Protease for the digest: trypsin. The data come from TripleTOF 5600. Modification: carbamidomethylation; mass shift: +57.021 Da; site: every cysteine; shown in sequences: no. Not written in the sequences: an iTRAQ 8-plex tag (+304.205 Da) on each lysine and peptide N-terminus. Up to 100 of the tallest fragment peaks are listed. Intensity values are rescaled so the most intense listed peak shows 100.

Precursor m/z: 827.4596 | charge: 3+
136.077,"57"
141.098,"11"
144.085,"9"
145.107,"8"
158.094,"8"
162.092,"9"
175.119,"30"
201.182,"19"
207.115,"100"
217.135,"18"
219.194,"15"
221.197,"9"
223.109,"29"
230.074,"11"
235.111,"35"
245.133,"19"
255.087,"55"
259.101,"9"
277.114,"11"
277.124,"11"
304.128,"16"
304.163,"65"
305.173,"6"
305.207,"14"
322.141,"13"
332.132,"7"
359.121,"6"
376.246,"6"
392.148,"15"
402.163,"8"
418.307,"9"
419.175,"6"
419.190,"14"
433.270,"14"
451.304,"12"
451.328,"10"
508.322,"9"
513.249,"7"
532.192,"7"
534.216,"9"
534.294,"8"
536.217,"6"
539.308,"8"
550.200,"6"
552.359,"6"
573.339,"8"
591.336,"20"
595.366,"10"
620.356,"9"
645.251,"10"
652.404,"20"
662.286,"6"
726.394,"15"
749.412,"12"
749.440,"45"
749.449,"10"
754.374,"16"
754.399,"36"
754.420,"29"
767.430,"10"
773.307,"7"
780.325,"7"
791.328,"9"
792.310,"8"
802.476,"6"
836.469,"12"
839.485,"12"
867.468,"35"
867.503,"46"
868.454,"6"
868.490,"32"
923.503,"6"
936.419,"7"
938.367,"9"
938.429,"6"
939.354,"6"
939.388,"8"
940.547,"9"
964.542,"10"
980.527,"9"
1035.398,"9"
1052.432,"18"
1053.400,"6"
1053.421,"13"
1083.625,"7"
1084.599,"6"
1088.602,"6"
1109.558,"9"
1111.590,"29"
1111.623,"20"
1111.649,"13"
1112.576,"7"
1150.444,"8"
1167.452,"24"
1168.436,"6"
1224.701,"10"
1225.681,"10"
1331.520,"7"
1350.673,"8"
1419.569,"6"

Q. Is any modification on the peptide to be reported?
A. No modification to report.

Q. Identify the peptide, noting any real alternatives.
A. QTGYLPFIFEGSSPGSGK
Posterior probability: 99%

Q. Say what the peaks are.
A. imm(Y) = 136.08 | b1 = 433.27 | b3-H2O = 573.34 | b3 = 591.34 | y3 = 595.37 | y4 = 652.40 | y5 = 749.45 | b4 = 754.40 | y6 = 836.47 | a5 = 839.49 | b5 = 867.50 | y7 = 923.50 | b6 = 964.54 | y8 = 980.53 | y9 = 1109.56 | b7 = 1111.62 | b8 = 1224.70

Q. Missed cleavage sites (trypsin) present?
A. Zero missed sites.

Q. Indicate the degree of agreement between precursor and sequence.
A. We calculate m/z 827.4476, so the error is +14.6 ppm.